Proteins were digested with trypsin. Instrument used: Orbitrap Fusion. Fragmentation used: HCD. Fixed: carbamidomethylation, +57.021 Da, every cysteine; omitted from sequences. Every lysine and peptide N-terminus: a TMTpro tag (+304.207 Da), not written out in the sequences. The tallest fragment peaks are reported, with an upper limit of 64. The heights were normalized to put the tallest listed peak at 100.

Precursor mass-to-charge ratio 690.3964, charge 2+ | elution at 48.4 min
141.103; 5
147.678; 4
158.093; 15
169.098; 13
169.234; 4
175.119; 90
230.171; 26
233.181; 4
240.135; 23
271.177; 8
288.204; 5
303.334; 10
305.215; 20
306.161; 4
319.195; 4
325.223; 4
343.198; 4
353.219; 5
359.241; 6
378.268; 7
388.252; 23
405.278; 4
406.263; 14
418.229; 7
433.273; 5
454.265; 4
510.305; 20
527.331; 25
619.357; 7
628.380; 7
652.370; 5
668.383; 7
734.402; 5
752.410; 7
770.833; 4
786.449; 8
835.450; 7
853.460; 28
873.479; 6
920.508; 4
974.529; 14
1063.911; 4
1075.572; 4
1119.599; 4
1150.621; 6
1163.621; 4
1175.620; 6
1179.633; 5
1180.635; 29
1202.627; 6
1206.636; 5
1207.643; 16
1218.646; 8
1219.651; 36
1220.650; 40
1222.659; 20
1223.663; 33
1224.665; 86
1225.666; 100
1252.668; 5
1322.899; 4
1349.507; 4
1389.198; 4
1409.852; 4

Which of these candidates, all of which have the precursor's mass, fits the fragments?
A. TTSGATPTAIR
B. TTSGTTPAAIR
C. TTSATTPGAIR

The answer is B. Matches (b and y ions) = 8 for A, 11 for B and 7 for C.

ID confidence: 0.99
Explained peaks: 175.119 = y(1), 288.204 = y(2), 359.241 = y(3), 527.331 = y(5), 628.380 = y(6), 786.449 = y(8), 873.479 = y(9), 974.529 = y(10), 406.263 = b(1), 752.410 = b(5), 853.460 = b(6), 158.093 = y(1)-NH3, 271.177 = y(2)-NH3, 510.305 = y(5)-NH3, 734.402 = b(5)-H2O, 835.450 = b(6)-H2O, 378.268 = a(1), 240.135 = int. PAA, 353.219 = int. PAAI, 305.215 = intact tag